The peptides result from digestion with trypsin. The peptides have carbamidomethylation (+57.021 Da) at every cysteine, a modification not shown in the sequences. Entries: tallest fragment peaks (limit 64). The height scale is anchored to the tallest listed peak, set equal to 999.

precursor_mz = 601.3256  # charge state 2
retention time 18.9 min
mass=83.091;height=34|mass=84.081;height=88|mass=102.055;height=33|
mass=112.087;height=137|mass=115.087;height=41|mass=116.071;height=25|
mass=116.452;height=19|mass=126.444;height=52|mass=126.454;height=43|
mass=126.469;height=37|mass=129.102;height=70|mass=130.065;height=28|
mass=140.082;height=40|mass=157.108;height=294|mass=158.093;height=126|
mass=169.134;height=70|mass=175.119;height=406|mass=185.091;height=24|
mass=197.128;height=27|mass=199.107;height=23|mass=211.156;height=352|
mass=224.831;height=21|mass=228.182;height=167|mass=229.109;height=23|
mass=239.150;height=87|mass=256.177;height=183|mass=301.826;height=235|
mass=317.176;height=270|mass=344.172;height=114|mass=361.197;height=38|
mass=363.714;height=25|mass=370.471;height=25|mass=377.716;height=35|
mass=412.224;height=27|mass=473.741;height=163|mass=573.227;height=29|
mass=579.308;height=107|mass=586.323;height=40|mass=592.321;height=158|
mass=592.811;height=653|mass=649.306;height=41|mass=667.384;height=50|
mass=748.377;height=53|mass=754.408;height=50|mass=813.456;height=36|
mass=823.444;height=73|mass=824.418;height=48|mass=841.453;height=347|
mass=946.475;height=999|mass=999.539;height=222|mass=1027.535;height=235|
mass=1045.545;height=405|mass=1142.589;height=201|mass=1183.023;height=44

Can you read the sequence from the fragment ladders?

For the precursor at m/z 601.3256 in charge state 2+, the neutral mass is 1200.637 Da.

The y series is read from the C-terminus and starts from water plus a proton (19.018):
y1 175.119: +156.101 = R
y2 361.197: +186.078 = W
y 649.306: +288.109 = maybe C(+57.02) + K, or C(+57.02) + Q; order not shown
y 748.377: +99.071 = V
y 946.475: +198.098 = maybe P + T; order not shown
y 1045.545: +99.070 = V
Delta mass, final y ion to intact peptide (MH+): 156.10 = R

The b series goes from the N-terminus, and its starting value is a proton (1.007):
b2 256.177: +255.170 = maybe R + V; order not shown
b 667.384: +411.207 = a gap (residues unknown)
b 841.453: +174.069 = a gap consistent with S + S
b 1027.535: +186.082 = W
Gap between the last b ion and the whole peptide (MH+, less water): 156.10 = R

Between the cleavages of b 667.384 and y 649.306, by the precursor mass: 114.04 = N

That gives RV(198.098 Da)VN(174.069 Da)WR; these steps do not settle the rest.

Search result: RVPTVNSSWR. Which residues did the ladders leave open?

PT accounts for the 198.098 gap (calc. 198.100).
SS accounts for the 174.069 gap (calc. 174.064).
Calculated mass 1200.636 Da; observed 1200.637 Da.

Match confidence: high
Peak identities:
112.087	imm. R-NH3
157.108	y1-H2O
158.093	y1-NH3
169.134	VP-CO internal
175.119	y1
197.128	VP internal
199.107	PT internal
228.182	a2
239.150	b2-NH3
256.177	b2
344.172	y2-NH3
361.197	y2
377.716	b7++
412.224	b8-H2O++
473.741	y8++
592.321	prec-H2O++
592.811	prec-NH3++
649.306	y5
667.384	b6
748.377	y6
813.456	a8
823.444	b8-H2O
824.418	b8-NH3
841.453	b8
946.475	y8
999.539	a9
1027.535	b9
1045.545	y9